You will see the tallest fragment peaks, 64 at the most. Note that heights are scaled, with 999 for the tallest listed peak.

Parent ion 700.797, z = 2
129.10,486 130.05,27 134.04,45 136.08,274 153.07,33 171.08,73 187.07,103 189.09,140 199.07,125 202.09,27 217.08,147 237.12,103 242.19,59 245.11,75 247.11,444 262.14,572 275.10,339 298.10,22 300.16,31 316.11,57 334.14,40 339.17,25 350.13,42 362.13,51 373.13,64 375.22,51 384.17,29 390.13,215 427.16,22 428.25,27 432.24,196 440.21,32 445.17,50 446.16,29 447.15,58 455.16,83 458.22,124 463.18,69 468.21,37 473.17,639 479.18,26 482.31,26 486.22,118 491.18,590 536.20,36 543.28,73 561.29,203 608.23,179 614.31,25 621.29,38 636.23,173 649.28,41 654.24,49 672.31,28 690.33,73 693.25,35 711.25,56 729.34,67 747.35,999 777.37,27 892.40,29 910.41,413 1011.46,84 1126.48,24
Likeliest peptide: [-17.0265]-QYDTYGEEGLKD (near certain)
Molecular formula: C61H85N13O25; Theoretical neutral mass: 1399.5780 Da; Matched intensity: 78%; Bonds covered: 10 of 11; From protein: DnaJ homolog subfamily B member 11 (DNAJB11, Q9UBS4); Organism: Homo sapiens; Precursor neutral mass: 1399.579 Da; Residues the ladder does not order: Q1-Y2
Annotated peaks: y1 at 134.04, imm Y at 136.08, internal GE at 187.07, internal DT-CO at 189.09, internal DT-H2O at 199.07, internal DT at 217.08, internal LK at 242.19, y2-NH3 at 245.11, a2 at 247.11, y2 at 262.14, b2 at 275.10, internal GEE-H2O at 298.10, internal EGL at 300.16, internal GEE at 316.11, internal YGE at 350.13, a3 at 362.13, internal GEEG at 373.13, y3 at 375.22, b3 at 390.13, y4 at 432.24, a4 at 463.18, b4-H2O at 473.17, internal YGEE at 479.18, b4 at 491.18, y5-H2O at 543.28, y5 at 561.29, b5-H2O at 636.23, b5 at 654.24, y6-H2O at 672.31, y6 at 690.33, b6-H2O at 693.25, y7-H2O at 729.34, y7 at 747.35, y8-H2O at 892.40, y8 at 910.41, y9 at 1011.46, y10 at 1126.48

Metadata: Organism of origin: Homo sapiens. Fragmentation = HCD.